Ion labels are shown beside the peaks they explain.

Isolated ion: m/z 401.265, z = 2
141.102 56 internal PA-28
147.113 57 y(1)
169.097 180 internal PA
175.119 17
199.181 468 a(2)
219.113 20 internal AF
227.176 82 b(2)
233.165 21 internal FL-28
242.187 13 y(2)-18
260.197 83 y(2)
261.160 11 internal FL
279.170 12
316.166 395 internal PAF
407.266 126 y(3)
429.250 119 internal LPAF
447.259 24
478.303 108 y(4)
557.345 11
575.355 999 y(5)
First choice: LLPAFLK
Chance of being right: 0.99
Mods: none; Molecular formula: C41H68N8O8; Theoretical neutral mass: 800.5160 Da; Intensity explained: 98%; Cleavages seen: 5 of 6; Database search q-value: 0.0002; Protein match: DNA-directed RNA polymerase III subunit RPC2 (Polr3b, P59470); Residues: 29-35; Residues whose order the peaks leave open: none

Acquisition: The sample material stems from Mus musculus. The sample: material: RNA pull-down eluate from differentiated neuronal cell lysate; extract: desthiobiotinylated RNA affinity purification. Proteolytic enzyme: trypsin. Mass spectrometer: Q Exactive HF. The peak lists were processed by MaxQuant, which moves fragments of known charge to their 1+ m/z.